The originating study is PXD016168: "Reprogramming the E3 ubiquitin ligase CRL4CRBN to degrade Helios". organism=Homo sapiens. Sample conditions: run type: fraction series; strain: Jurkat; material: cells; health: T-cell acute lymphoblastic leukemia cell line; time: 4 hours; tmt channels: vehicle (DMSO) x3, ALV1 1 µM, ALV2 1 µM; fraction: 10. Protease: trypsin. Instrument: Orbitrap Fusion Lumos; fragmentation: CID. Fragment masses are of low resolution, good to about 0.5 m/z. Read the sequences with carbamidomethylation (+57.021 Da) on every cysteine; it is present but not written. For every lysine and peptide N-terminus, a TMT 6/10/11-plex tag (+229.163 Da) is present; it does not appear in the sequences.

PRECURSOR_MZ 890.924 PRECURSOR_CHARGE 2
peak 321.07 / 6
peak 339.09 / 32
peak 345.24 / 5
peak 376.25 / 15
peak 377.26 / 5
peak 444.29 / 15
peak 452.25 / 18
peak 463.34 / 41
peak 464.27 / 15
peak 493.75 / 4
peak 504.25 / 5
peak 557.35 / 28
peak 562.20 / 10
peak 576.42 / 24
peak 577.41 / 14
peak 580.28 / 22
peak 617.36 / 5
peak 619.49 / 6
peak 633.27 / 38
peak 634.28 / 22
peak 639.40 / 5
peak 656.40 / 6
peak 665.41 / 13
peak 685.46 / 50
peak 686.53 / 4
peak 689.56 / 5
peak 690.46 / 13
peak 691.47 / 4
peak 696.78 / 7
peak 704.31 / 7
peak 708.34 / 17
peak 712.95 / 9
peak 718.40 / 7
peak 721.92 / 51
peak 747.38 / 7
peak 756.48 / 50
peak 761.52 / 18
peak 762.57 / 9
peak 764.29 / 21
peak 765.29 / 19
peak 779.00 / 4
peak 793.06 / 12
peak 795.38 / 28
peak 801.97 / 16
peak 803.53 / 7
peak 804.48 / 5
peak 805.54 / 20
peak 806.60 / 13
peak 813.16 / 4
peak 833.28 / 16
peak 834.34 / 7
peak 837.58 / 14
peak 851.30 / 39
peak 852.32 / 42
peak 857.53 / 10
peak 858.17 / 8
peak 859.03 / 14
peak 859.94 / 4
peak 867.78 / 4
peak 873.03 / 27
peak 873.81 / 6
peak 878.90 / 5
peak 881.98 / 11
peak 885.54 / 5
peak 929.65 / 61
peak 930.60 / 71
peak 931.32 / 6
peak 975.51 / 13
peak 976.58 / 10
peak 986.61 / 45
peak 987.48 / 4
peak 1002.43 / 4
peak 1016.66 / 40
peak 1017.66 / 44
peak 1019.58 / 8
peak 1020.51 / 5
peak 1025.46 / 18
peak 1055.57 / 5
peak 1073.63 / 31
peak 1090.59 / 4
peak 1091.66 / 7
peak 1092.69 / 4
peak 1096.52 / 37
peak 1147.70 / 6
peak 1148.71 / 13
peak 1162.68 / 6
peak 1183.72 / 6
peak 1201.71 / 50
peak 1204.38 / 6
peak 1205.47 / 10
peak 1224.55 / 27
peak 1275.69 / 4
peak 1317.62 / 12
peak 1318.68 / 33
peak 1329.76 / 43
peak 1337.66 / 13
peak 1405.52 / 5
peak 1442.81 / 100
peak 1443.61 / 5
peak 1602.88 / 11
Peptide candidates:
- DVLQAETSQQLCC, probability 0.99
Mods: only the fixed ones | Chemical formula: C69[13C]4H122N19[15N]O27S2 | Calculated mass: 1779.8334 Da | Bond coverage: 12 of 12 | Protein's organism: Homo sapiens | Neutral mass: 1779.833 Da | Residues whose order the peaks leave open: none
Peak annotations: 321.07 (y2-H2O); 339.09 (y2); 345.24 (b1); 444.29 (b2); 452.25 (y3); 557.35 (b3); 562.20 (y4-H2O); 580.28 (y4); 685.46 (b4); 686.53 (b4 M+1); 708.34 (y5); 756.48 (b5); 795.38 (y6); 857.53 (a6); 881.98 (parent-H2O²⁺); 885.54 (b6); 986.61 (b7); 987.48 (b7 M+1); 1025.46 (y8); 1055.57 (b8-H2O); 1073.63 (b8); 1096.52 (y9); 1183.72 (b9-H2O); 1201.71 (b9); 1224.55 (y10); 1329.76 (b10); 1337.66 (y11); 1442.81 (b11); 1602.88 (b12)